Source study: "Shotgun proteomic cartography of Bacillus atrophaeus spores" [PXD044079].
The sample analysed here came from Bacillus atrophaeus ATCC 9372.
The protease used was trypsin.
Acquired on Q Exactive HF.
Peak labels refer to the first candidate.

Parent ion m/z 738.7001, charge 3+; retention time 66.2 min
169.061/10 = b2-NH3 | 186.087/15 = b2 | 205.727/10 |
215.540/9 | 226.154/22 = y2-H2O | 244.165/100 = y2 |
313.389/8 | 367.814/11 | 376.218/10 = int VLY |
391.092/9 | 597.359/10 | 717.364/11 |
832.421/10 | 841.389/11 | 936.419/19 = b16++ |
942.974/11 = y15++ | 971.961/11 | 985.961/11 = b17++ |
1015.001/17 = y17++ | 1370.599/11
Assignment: GQGSYTKEDRDVLYC(cam)VVPK
Confidence: 0.60
Measured neutral mass: 2213.078 Da